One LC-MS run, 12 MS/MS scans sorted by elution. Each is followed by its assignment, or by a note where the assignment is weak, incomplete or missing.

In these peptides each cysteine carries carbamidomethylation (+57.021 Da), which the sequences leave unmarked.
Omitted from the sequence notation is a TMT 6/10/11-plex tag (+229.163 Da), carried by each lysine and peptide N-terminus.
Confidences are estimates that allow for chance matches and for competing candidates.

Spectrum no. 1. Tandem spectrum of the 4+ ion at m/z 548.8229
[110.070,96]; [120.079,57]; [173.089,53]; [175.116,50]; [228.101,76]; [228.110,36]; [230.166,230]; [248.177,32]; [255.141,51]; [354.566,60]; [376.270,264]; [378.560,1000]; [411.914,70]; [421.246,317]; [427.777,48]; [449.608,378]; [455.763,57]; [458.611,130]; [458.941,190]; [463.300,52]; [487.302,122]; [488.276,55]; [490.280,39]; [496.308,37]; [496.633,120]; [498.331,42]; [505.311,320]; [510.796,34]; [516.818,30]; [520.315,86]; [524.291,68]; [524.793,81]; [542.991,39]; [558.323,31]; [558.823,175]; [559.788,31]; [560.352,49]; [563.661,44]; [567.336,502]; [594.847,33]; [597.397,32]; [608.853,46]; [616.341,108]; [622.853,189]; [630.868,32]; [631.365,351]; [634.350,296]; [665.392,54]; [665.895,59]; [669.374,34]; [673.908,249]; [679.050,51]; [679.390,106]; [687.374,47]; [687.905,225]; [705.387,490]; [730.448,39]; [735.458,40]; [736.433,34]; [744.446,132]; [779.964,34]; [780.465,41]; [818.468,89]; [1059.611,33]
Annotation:
  378.560 b5^3
  567.336 b5^2
  705.387 y4
  631.365 b6^2
  505.311 y2
  421.246 b6^3
  634.350 y3
  376.270 y1
  230.166 cleaved tag
  687.905 b7^2
  458.941 b7^3
  622.853 b6-17^2
  558.823 b5-17^2
  744.446 b8^2
  487.302 y2-18
  496.633 b8^3
  616.341 y3-18
  679.390 b7-17^2
  818.468 y5
  520.315 b9^3
  120.079 immonium F
  427.777 b3-17^2
  687.374 y4-18
  780.465 b9^2+i
  496.308 b2-18
  779.964 b9^2
  1059.611 y7
What it could be:
1) QRKFDQLLAEEK (prob. 99%)
Monoisotopic mass: 2191.2933 Da; Matched intensity: 70%; Bond coverage: 7 of 11; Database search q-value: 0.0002; Species: Mus musculus; Precursor neutral mass: 2191.262 Da

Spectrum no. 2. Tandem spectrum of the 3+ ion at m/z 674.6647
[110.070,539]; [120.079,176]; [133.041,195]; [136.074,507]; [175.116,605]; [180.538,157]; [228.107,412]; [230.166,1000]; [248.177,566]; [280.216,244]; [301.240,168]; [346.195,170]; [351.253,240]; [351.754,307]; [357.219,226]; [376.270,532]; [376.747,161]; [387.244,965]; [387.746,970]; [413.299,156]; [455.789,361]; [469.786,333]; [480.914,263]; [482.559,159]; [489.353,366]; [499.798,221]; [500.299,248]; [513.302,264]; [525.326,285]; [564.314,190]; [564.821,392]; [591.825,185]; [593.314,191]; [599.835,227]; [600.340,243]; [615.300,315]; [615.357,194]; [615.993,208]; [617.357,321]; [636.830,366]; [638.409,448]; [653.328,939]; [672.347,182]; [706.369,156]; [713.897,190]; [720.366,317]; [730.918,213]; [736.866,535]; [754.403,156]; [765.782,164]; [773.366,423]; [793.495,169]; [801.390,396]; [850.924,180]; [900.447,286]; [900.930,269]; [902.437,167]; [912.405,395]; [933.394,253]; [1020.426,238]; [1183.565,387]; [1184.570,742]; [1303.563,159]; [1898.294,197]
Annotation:
  230.166 cleaved tag
  653.328 p-64^3
  175.116 y1
  736.866 b11^2
  638.409 b4-17
  773.366 y7-64
  801.390 b12^2
  636.830 b9^2
  469.786 b6^2
  615.300 y5-64
  525.326 b3-17
  513.302 b7^2
  933.394 y8-64
  1020.426 y9-64
  357.219 y3-64
  133.041 immonium C(cam)
  593.314 b8^2
  672.347 b10^2
  850.924 b13^2
  301.240 a1
  376.747 b5^2
What it could be:
1) VRGLPWSCSAEEVM(ox)R (prob. 99%)
Monoisotopic mass: 2021.0026 Da; Matched intensity: 36%; Bond coverage: 10 of 14; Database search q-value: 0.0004; Species: Mus musculus; Precursor neutral mass: 2020.972 Da

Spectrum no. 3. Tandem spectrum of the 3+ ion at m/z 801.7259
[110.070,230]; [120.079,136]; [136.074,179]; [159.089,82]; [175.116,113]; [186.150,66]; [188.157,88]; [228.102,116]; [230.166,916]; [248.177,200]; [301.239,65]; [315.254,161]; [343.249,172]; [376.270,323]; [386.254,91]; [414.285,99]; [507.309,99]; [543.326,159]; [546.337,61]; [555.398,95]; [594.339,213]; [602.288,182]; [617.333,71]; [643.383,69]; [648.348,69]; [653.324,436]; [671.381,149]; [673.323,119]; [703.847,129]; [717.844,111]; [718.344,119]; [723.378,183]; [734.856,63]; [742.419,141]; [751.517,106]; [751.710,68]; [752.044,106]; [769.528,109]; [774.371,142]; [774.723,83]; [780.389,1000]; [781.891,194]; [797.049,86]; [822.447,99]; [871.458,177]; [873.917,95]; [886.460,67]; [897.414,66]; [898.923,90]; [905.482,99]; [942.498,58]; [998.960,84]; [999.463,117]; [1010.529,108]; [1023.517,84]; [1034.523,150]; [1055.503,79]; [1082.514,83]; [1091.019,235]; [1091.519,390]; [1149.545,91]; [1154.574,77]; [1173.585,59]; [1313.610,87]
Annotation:
  780.389 p-64^3
  230.166 cleaved tag
  653.324 b9^2
  376.270 y1
  594.339 y3
  723.378 y4
  136.074 immonium Y
  871.458 b6
  343.249 b1
  315.254 a1
  543.326 b3
  1034.523 y7-64
  671.381 b4
  742.419 b5
  718.344 b10^2+i
  717.844 b10^2
  1010.529 b7-17
  507.309 y2
  414.285 b2
  822.447 y5
  905.482 y6-64
  1149.545 y8-64
  1173.585 b8-17
What it could be:
1) LAEQAERYDEM(ox)VESMK (prob. 99%)
Monoisotopic mass: 2402.1863 Da; Matched intensity: 54%; Bond coverage: 13 of 15; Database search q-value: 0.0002; Species: Mus musculus; Precursor neutral mass: 2402.156 Da

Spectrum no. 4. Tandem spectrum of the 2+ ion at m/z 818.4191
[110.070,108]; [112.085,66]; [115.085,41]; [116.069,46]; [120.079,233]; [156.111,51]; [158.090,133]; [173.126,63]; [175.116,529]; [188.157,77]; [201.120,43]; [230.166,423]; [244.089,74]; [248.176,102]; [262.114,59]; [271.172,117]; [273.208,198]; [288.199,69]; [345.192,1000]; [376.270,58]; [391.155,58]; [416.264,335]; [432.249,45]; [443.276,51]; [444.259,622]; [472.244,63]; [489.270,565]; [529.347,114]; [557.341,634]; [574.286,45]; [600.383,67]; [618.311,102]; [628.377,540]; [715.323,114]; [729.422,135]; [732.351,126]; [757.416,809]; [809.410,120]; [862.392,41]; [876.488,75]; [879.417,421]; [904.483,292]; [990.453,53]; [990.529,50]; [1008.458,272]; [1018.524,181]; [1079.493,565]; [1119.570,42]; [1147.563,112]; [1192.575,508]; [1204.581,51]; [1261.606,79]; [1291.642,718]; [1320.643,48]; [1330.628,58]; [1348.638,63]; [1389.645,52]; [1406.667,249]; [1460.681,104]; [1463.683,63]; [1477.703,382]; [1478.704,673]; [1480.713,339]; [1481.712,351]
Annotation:
  345.192 b1
  757.416 b5
  1291.642 y12
  557.341 b3
  444.259 b2
  489.270 y5
  1079.493 y10
  628.377 b4
  175.116 y1
  1192.575 y11
  230.166 cleaved tag
  879.417 y8
  416.264 a2
  904.483 b6
  1008.458 y9
  120.079 immonium F
  1018.524 b7
  729.422 a5
  158.090 y1-17
  732.351 y7
  809.410 p-18^2
  271.172 y2-17
  529.347 a3
  715.323 y7-17
  1147.563 b8
  618.311 y6
  1261.606 b10
  876.488 a6
  244.089 int. NE
  288.199 y2
  600.383 a4
  112.085 immonium R-17
  472.244 y5-17
  1348.638 b11
  173.126 int. SL-28
  262.114 int. FN
  1330.628 b11-18
  391.155 int. EFN
  990.453 y9-18
  1204.581 b9
  990.529 a7
  1320.643 a11
  432.249 y4
  201.120 int. SL
  1119.570 a8
  862.392 y8-17
What it could be:
1) DVLAEFNEGGSLR (prob. 99%)
Monoisotopic mass: 1634.8467 Da; Matched intensity: 78%; Bond coverage: 12 of 12; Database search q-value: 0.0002; Species: Mus musculus; Precursor neutral mass: 1634.824 Da

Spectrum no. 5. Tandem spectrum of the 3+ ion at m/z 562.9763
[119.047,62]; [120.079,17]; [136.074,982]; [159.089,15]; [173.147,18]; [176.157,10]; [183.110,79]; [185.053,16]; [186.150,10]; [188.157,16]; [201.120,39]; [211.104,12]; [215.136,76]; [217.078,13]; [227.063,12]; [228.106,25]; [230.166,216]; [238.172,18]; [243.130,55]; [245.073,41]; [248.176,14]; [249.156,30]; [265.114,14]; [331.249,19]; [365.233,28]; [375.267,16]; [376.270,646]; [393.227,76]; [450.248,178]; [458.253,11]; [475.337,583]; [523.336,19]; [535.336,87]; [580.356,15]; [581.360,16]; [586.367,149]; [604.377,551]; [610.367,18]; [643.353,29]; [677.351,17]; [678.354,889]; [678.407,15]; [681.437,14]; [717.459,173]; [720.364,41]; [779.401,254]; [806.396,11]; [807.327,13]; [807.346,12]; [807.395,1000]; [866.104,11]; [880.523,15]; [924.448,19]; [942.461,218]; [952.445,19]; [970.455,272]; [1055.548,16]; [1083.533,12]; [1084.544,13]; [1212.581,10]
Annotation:
  807.395 b5
  136.074 immonium Y
  678.354 b4
  376.270 y1
  475.337 y2
  604.377 y3
  970.455 b6
  779.401 a5
  942.461 a6
  230.166 cleaved tag
  450.248 b2
  717.459 y4
  586.367 y3-18
  535.336 a3
  215.136 int. LE-28
  393.227 b1
  243.130 int. LE
  245.073 int. DE
  365.233 a1
  952.445 b6-18
  238.172 y2^2
  1055.548 a7
  880.523 y5
  217.078 int. DE-28
  1084.544 b7+i
  1083.533 b7
  227.063 int. DE-18
  1212.581 b8
What it could be:
1) YGIDEYLEVK (prob. 99%)
Monoisotopic mass: 1685.9282 Da; Matched intensity: 91%; Bond coverage: 8 of 9; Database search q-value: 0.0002; Species: Mus musculus; Precursor neutral mass: 1685.907 Da

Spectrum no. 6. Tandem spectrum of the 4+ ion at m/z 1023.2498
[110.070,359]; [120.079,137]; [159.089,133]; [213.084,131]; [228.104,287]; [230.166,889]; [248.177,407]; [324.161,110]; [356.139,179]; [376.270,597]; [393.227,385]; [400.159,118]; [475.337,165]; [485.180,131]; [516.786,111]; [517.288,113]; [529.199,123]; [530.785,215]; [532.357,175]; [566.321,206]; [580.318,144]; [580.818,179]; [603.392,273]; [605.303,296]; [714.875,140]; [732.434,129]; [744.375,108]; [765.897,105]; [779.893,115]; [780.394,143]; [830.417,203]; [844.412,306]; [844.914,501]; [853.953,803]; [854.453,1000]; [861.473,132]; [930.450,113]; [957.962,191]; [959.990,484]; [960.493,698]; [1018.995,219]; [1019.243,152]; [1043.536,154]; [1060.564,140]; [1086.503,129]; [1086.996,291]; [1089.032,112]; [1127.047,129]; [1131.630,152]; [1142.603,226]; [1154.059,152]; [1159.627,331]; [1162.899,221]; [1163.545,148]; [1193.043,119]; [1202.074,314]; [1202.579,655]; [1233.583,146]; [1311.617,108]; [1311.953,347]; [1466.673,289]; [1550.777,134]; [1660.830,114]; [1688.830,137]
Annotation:
  854.453 y14^2+i
  230.166 cleaved tag
  853.953 y14^2
  960.493 y16^2+i
  1202.579 y20^2+i
  376.270 y1
  844.914 b13^2+i
  959.990 y16^2
  393.227 b1
  1159.627 b7
  1202.074 y20^2
  844.412 b13^2
  605.303 b3
  1086.996 b17^2+i
  603.392 y4
  1142.603 b7-17
  1018.995 p-17^4
  530.785 b6^2
  356.139 int. EPE
  580.818 b7^2+i
  532.357 y3
  475.337 y2
  1043.536 b6-17
  1131.630 a7
  1019.243 p-17^4+i
  580.318 b7^2
  780.394 b12^2+i
  1060.564 b6
  159.089 immonium W
  861.473 y6
  485.180 int. EPEE
  732.434 y5
  1086.503 b17^2
  529.199 int. PGGGME
  400.159 int. PGGGM
  779.893 b12^2
  930.450 b5-17
  1089.032 y18^2
  744.375 b4-17
What it could be:
1) YPDRWIVPGGGMEPEEEPDGAAVREVYEEAGVK (prob. 90%)
Monoisotopic mass: 4089.0195 Da; Matched intensity: 72%; Bond coverage: 15 of 32; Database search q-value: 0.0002; Species: Mus musculus; Precursor neutral mass: 4088.970 Da

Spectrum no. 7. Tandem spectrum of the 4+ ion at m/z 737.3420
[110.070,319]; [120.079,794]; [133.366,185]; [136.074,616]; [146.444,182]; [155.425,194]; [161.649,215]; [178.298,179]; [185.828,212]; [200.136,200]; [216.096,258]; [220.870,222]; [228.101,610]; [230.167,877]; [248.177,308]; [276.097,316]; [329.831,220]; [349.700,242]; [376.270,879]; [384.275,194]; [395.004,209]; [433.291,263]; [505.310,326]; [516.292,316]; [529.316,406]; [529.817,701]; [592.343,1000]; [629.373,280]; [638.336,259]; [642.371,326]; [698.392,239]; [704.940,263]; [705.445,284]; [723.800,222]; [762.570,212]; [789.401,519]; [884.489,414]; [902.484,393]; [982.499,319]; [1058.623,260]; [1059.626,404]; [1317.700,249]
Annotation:
  592.343 y3
  376.270 y1
  230.167 cleaved tag
  136.074 immonium Y
  789.401 b6
  902.484 b7
  505.310 y2
  516.292 b4
  629.373 b5
  216.096 int. TGG
What it could be:
1) ATGGLCLLGAYADSDDDESDVSEK (prob. 90%)
Monoisotopic mass: 2945.3854 Da; Matched intensity: 36%; Bond coverage: 7 of 23; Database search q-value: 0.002; Species: Mus musculus; Precursor neutral mass: 2945.339 Da

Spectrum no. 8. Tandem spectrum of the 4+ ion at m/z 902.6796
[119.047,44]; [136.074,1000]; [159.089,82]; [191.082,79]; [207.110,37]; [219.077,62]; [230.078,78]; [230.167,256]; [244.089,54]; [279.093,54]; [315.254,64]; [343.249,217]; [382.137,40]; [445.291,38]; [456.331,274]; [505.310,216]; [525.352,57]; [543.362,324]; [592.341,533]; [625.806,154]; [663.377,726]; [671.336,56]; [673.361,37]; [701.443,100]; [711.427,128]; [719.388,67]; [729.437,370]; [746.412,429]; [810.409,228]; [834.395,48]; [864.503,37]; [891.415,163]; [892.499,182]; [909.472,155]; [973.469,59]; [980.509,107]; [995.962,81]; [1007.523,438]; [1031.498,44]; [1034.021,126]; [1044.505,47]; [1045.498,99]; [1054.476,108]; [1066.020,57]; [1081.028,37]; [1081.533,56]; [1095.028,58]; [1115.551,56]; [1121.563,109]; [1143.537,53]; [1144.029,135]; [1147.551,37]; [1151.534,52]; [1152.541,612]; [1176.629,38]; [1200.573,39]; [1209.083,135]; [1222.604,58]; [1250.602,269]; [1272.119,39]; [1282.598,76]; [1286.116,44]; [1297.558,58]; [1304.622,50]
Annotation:
  136.074 immonium Y
  663.377 y4
  1152.541 b17^2
  592.341 y3
  1007.523 b6
  746.412 y5-64
  729.437 b4
  543.362 b3
  456.331 b2
  1250.602 b8
  230.167 cleaved tag
  810.409 y5
  343.249 b1
  505.310 y2
  892.499 b5
  909.472 y6-64
  1144.029 b17-17^2
  1209.083 b18^2
  711.427 b4-18
  1121.563 b7
  980.509 y7-64
  701.443 a4
  1045.498 b15^2
  159.089 immonium W
  995.962 b14^2
  191.082 int. M(ox)A-28
  1282.598 b19^2
  315.254 a1
  219.077 int. M(ox)A
  973.469 y6
  1222.604 a8
  1095.028 b16^2
  525.352 b3-18
  244.089 int. NE
  279.093 int. YD
  1143.537 b17-18^2
  1304.622 y9
  1044.505 y7
  382.137 int. M(ox)AY
  1200.573 b18-17^2
  445.291 int. SK
  864.503 a5
What it could be:
1) LISWYDNEYGYSNRVVDLM(ox)AYM(ox)ASKE (prob. 99%)
Monoisotopic mass: 3606.7417 Da; Matched intensity: 85%; Bond coverage: 19 of 25; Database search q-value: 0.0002; Precursor neutral mass: 3606.689 Da

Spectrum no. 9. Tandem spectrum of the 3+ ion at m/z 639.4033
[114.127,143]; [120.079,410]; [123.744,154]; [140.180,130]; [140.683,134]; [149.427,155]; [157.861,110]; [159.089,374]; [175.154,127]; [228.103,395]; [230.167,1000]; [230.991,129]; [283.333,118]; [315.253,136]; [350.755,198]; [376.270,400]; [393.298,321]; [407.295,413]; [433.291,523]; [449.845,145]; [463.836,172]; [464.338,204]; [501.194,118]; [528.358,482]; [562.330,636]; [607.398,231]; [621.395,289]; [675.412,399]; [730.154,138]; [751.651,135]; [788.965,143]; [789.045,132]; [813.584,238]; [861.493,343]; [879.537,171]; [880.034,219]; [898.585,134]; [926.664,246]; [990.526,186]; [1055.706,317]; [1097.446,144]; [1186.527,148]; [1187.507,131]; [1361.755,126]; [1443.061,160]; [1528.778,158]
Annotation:
  230.167 cleaved tag
  562.330 y3
  433.291 y2
  528.358 b5^2
  407.295 b3^2
  376.270 y1
  675.412 y4
  159.089 immonium W
  861.493 y5
  1055.706 b5
  621.395 b6^2
  926.664 b4
  813.584 b3
  350.755 b2^2
  990.526 y6
  463.836 b4^2
  315.253 a1
What it could be:
1) LKILEWIEGK (prob. 99%)
Monoisotopic mass: 1915.2115 Da; Matched intensity: 56%; Bond coverage: 8 of 9; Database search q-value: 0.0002; Species: Mus musculus; Precursor neutral mass: 1915.188 Da

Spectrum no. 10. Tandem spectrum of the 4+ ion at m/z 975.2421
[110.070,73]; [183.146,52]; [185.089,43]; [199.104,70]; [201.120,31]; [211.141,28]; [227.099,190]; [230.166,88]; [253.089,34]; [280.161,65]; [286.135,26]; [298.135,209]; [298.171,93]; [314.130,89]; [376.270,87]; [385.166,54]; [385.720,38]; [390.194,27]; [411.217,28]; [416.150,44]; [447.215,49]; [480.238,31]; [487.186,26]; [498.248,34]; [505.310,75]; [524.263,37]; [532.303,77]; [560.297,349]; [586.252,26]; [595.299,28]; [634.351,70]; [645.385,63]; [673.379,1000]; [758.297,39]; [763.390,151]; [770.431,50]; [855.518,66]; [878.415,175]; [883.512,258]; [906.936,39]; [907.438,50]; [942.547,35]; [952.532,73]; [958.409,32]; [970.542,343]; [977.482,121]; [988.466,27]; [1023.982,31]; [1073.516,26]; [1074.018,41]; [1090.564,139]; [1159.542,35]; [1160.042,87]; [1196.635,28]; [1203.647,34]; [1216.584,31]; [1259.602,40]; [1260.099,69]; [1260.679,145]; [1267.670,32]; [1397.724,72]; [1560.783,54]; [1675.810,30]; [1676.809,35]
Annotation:
  673.379 b4
  560.297 b3
  970.542 b7
  883.512 b6
  298.135 int. PEA
  227.099 int. PE
  878.415 y5
  763.390 y4
  1090.564 y7
  977.482 y6
  298.171 int. PIS
  314.130 int. SPE
  230.166 cleaved tag
  376.270 y1
  1160.042 y18^2+i
  532.303 a3
  505.310 y2
  952.532 b7-18
  110.070 immonium H
  1397.724 y10
  634.351 y3
  199.104 int. PE-28
  1260.099 y20^2+i
  855.518 a6
  280.161 int. PIS-18
  645.385 a4
  1560.783 y11
  385.166 int. SPEA
  183.146 int. LP-28
  770.431 b5
  907.438 y13^2+i
  447.215 b2
  416.150 int. YHD
  185.089 int. SP
  1074.018 y16^2+i
  1259.602 y20^2
  906.936 y13^2
  524.263 int. PISPE
  1676.809 y12+i
  1159.542 y18^2
  942.547 a7
  498.248 int. PEALS
  253.089 int. HD
  1203.647 y8
  1267.670 b10
  201.120 int. IS
  1023.982 y15^2
  480.238 y6-18^2
  1675.810 y12
  211.141 int. LP
  1196.635 b9
  411.217 int. PEAL
  595.299 int. PISPEA
  390.194 b1
  988.466 y14^2
  487.186 int. AYHD
  1073.516 y16^2
  286.135 int. LGD
What it could be:
1) CGLLPISPEALSLGDVAYHDYHGILVDEEEK (prob. 99%)
Monoisotopic mass: 3896.9912 Da; Matched intensity: 94%; Bond coverage: 26 of 30; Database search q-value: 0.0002; Species: Mus musculus; Precursor neutral mass: 3896.939 Da

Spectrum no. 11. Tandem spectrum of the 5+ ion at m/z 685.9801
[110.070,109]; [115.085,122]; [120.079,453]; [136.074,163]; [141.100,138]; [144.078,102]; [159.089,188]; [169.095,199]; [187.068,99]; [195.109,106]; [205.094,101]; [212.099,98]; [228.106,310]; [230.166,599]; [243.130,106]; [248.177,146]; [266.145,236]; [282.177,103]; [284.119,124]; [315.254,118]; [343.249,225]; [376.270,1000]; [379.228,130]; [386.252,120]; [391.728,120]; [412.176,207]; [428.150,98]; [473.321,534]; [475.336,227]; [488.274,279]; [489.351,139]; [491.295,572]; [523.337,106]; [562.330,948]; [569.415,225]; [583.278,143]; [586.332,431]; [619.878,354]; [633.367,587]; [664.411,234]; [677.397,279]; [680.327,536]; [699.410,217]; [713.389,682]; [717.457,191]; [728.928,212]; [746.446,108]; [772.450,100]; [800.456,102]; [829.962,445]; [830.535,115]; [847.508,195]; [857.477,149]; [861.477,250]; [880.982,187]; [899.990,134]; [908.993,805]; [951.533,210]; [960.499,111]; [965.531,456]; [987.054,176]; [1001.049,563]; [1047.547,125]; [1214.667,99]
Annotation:
  376.270 y1
  562.330 y3
  908.993 b13^2
  713.389 y11^2
  230.166 cleaved tag
  633.367 y4
  491.295 y2
  1001.049 b15^2
  680.327 int. PPALWD
  965.531 b14^2
  829.962 b11^2
  586.332 b3
  861.477 y6
  266.145 int. APP
  664.411 b8^2
  343.249 b1
  699.410 b4
  728.928 b9^2
  169.095 int. AP
  159.089 immonium W
  857.477 b6
  583.278 int. PALWD
  141.100 int. AP-28
  899.990 b13-18^2
  379.228 int. LAPP
  1047.547 y7
  315.254 a1
  746.446 y5
  195.109 int. PP
  243.130 int. EL
  282.177 int. LAP
  800.456 b5
  772.450 b10^2
  187.068 int. AD
What it could be:
1) INELTGIKESDTGLAPPALWDLAADK (prob. 99%)
Monoisotopic mass: 3424.9062 Da; Matched intensity: 66%; Bond coverage: 19 of 25; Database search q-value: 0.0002; Species: Mus musculus; Precursor neutral mass: 3424.864 Da

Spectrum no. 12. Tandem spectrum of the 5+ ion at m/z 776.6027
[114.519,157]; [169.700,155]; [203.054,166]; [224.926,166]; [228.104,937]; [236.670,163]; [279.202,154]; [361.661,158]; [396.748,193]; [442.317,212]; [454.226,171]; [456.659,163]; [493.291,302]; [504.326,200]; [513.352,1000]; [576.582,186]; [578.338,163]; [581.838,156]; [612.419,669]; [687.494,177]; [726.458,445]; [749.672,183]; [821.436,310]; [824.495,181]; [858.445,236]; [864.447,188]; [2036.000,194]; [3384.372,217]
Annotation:
  513.352 b3
  612.419 b4
  726.458 b5
  493.291 y7^2
  442.317 b2
What it could be:
1) VLAVNQENEQLM(ox)EDYEKLASDLLEWIRR (prob. 60%)
2) something unlisted (prob. 40%)
Precursor neutral mass: 3877.977 Da

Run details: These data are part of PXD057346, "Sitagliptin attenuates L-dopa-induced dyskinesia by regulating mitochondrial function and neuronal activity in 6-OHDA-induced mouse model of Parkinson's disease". The sample is from Mus musculus. Conditions of this sample: run type: fraction series; material: striatum; mixed conditions: vehicle + L-dopa and sitagliptin + L-dopa; fraction: fraction 11. The digestion used trypsin. The peptide ions were fragmented by HCD; the mass spectrometer was Orbitrap Exploris 240.